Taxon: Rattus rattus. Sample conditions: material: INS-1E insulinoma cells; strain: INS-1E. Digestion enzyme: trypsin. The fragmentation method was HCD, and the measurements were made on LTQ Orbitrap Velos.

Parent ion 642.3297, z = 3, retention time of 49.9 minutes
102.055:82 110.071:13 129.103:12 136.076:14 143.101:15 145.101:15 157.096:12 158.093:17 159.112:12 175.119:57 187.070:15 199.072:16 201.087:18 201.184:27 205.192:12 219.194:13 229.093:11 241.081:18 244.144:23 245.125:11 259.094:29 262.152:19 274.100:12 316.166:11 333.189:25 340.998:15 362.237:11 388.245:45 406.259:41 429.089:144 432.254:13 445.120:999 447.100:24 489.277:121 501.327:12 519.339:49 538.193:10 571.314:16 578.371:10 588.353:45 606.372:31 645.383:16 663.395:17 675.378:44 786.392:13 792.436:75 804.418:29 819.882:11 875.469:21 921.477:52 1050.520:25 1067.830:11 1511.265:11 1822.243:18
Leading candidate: [iTRAQ8plex]-TLSGEEEAESVGVASR, very strong
Elemental formula: C72[13C]7H133N22[15N]O32
Mass error: -1.0 ppm
Cleavages seen: 15 of 15
Protein: BLOC-1-related complex subunit 6 (Borcs6, Q66H43)
Precursor neutral mass: 1923.967 Da
Order taken from the database: none
Fragment matches: 175.119: y1; 262.152: y2; 333.189: y3; 432.254: y4; 489.277: y5; 588.353: y6; 675.378: y7; 804.418: y8; 875.469: y9; 406.259: b1; 519.339: b2; 606.372: b3; 663.395: b4; 792.436: b5; 921.477: b6; 1050.520: b7; 158.093: y1-NH3; 244.144: y2-H2O; 245.125: y2-NH3; 316.166: y3-NH3; 571.314: y6-NH3; 501.327: b2-H2O; 645.383: b4-H2O; 578.371: a3; 274.100: internal SGE; 102.055: Imm-E